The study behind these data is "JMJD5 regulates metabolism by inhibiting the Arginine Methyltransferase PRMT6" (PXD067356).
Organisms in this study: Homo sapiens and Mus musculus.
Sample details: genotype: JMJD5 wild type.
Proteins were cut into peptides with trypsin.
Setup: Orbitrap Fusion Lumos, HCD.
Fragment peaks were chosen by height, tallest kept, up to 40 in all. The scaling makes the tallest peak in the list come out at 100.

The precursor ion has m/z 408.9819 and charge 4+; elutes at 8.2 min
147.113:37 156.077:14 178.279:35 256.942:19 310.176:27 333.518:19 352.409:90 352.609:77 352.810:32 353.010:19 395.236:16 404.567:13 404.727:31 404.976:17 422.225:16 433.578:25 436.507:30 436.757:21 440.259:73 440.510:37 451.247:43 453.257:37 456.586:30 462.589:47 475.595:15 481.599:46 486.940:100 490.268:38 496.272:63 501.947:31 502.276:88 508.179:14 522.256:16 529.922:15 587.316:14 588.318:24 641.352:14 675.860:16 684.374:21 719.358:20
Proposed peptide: RQHSRPRPPVSSTK
Confidence: 90%
Could also be: n/a
Modified residues: none; Theoretical neutral mass: 1631.8968 Da; Matched intensity: 24%; Source protein: Nuclear cap-binding protein subunit 3 (NCBP3, Q53F19); Residues: 474-487; Organism: Homo sapiens; Order not shown by the fragments: R1-H3, S4-V10
Labelled peaks:
147.113 37 y1
156.077 14 none
178.279 35 none
256.942 19 none
310.176 27 none
333.518 19 none
352.409 90 none
352.609 77 none
352.810 32 none
353.010 19 none
395.236 16 none
404.567 13 b10³⁺
404.727 31 parent-NH3⁴⁺
404.976 17 parent-NH3⁴⁺ 13C
422.225 16 b3
433.578 25 b11³⁺
436.507 30 none
436.757 21 none
440.259 73 none
440.510 37 none
451.247 43 b7-NH3²⁺
453.257 37 none
456.586 30 none
462.589 47 b12³⁺
475.595 15 none
481.599 46 none
486.940 100 none
490.268 38 none
496.272 63 b13³⁺
501.947 31 none
502.276 88 none
508.179 14 none
522.256 16 none
529.922 15 none
587.316 14 none
588.318 24 none
641.352 14 b11-NH3²⁺
675.860 16 none
684.374 21 b12-H2O²⁺
719.358 20 none